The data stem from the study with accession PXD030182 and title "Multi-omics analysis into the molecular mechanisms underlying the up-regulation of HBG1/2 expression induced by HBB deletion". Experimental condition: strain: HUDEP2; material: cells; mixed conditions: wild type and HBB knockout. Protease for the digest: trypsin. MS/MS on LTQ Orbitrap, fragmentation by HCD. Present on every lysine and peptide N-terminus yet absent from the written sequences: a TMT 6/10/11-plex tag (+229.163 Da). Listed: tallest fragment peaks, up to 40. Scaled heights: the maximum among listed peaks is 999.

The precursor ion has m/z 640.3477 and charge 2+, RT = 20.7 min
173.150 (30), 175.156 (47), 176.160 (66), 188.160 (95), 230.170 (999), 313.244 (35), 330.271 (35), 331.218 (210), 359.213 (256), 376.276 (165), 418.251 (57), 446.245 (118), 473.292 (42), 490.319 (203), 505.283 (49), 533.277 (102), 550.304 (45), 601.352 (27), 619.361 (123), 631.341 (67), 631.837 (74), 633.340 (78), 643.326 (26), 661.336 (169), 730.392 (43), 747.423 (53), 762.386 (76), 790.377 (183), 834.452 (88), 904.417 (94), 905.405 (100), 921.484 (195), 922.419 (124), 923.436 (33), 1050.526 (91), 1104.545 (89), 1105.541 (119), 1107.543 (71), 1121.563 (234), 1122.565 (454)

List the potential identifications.
1. ESSQENK	99%

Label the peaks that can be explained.
230.170 = tag ion; 359.213 = b1; 331.218 = a1; 490.319 = y2; 921.484 = y6; 790.377 = b5; 661.336 = b4; 376.276 = y1; 619.361 = y3; 446.245 = b2; 533.277 = b3; 904.417 = b6; 834.452 = y5; 633.340 = a4; 762.386 = a5; 631.837 = precursor-NH3^2; 631.341 = precursor-H2O^2; 418.251 = a2; 747.423 = y4; 505.283 = a3; 730.392 = y4-NH3; 473.292 = y2-NH3; 601.352 = y3-H2O; 643.326 = b4-H2O

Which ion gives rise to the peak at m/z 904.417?
The peak at m/z 904.417 belongs to b6, i.e. the first 6 residues (ESSQEN), charge 1+.

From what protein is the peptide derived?
Golgi apparatus membrane protein TVP23 homolog B (TVP23B, Q9NYZ1), residues 111 to 117 (other genes whose proteins hold it: 1).